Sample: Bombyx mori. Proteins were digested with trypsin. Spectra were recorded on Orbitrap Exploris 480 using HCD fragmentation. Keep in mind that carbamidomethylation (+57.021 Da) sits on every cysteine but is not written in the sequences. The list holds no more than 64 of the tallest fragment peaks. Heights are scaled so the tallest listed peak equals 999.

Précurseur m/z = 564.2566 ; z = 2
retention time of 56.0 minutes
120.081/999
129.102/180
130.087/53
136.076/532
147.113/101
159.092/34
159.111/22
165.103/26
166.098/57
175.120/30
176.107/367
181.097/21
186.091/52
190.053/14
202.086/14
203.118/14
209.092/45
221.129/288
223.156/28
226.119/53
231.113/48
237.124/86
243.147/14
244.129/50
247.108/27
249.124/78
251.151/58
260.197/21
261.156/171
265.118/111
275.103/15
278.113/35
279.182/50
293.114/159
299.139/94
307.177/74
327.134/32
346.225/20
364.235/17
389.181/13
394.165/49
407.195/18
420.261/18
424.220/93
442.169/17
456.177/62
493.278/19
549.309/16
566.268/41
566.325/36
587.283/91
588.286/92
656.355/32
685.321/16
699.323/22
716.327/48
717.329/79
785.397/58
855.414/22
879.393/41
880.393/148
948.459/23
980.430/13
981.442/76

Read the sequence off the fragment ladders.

The precursor ion (m/z 564.2566, charge 2+) has a neutral mass of 1126.499 Da.

y series, read from the C-terminus, beginning at water plus a proton (19.018):
y1 147.113: +128.095 = K
y2 261.156: +114.043 = N
y3 424.220: +163.064 = Y
y4 587.283: +163.063 = Y
y5 716.327: +129.044 = E
y6 879.393: +163.066 = Y
y7 980.430: +101.037 = T
The whole peptide (MH+) lies 147.08 above the last y ion, matching F

FTYEYYNK matches; calculated mass 1126.497 Da.

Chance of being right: 99%
Assignments: F immonium (120.08), Y immonium (136.08), a2 (221.13), y1-H2O (129.10), y2 (261.16), internal YE (293.11), internal TY (265.12), y1 (147.11), internal YY-CO (299.14), y3 (424.22), y4 (587.28), internal TY-CO (237.12), b2 (249.12), internal YEY (456.18), y1-NH3 (130.09), y2-NH3 (244.13), b2-H2O (231.11), y5 (716.33), y6 (879.39), internal YN (278.11), internal YY (327.13), internal TY-H2O (247.11), y3-NH3 (407.20), internal YE-H2O (275.10), y2-H2O (243.15), y7 (980.43)